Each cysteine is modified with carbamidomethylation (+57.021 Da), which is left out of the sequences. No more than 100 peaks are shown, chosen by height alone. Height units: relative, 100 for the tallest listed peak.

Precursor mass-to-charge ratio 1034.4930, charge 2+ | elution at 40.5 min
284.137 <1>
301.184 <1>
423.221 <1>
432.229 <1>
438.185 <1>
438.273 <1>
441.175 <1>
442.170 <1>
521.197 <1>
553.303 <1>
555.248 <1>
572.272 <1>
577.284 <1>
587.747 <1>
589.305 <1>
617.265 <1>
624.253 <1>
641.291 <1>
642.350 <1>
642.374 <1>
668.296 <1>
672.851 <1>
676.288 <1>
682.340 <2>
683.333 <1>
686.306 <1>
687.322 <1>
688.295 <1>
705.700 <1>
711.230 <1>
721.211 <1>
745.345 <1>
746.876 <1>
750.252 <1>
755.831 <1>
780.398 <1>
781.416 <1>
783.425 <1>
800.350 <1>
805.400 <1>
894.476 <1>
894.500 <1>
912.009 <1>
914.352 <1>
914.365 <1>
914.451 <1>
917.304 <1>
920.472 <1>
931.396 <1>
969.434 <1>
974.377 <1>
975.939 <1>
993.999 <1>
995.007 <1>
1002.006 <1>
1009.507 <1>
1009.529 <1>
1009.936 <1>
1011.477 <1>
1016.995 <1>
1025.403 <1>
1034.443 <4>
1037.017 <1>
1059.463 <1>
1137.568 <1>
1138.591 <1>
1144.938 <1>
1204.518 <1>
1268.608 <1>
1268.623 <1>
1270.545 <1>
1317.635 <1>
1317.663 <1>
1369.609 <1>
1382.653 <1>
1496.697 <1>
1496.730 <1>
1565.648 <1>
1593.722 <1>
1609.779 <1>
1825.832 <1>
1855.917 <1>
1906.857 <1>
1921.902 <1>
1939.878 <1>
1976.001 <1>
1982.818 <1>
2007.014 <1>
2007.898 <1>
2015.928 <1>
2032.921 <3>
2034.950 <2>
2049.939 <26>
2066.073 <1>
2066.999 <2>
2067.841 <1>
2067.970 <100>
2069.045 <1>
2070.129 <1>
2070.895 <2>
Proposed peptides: {"QNSELNNMQDLVEDYKK": 0.60, "anything else": 0.40}
Marked peaks: y3 (438.273), b4-H2O (441.175), y4 (553.303), b5-NH3 (555.248), b5 (572.272), b6-H2O (668.296), y5 (682.340), y11-NH3++ (683.333), b6 (686.306), y6 (781.416), b7 (800.350), y13++ (805.400), y7 (894.500), b8-NH3 (914.365), b8 (931.396), y8 (1009.529), b9 (1059.463), y9 (1137.568), y10 (1268.623), b11-NH3 (1270.545), b12-NH3 (1369.609), y11 (1382.653), y12 (1496.697), y13 (1609.779), y15 (1825.832), y16-H2O (1921.902), y16 (1939.878), p (2067.970)

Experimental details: Sample origin: Chryseobacterium nematophagum. The sample: material: culture supernatant (secreted proteins); time: overnight culture; extract: TCA precipitation. The peptides result from digestion with trypsin. Measured on timsTOF HT.